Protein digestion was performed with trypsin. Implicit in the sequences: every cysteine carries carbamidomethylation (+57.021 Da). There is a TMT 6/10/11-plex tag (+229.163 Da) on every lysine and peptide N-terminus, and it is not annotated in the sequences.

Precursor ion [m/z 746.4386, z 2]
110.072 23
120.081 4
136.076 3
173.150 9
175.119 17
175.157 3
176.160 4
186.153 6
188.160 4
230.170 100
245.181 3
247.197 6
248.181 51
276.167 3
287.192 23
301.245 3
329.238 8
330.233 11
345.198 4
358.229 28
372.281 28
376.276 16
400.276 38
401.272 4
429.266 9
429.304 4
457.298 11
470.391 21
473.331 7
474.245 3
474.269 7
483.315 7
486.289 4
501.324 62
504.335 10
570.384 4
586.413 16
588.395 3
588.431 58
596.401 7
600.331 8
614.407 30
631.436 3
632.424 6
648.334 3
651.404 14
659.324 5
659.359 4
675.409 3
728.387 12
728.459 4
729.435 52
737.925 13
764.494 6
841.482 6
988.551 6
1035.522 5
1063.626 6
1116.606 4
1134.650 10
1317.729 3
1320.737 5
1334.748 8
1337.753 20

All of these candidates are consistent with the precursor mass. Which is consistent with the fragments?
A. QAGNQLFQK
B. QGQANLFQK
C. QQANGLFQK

QAGNQLFQK, candidate A. b and y ions with a match: 14 for A, 10 for B and 11 for C.

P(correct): 99%
Labelled peaks:
m/z 120.081: imm F
m/z 230.170: tag ion
m/z 330.233: a1
m/z 358.229: b1
m/z 376.276: y1
m/z 401.272: a2
m/z 429.266: b2
m/z 486.289: b3
m/z 504.335: y2
m/z 600.331: b4
m/z 651.404: y3
m/z 728.387: b5
m/z 737.925: precursor-17^2
m/z 764.494: y4
m/z 841.482: b6
m/z 988.551: b7
m/z 1063.626: y7
m/z 1116.606: b8
m/z 1134.650: y8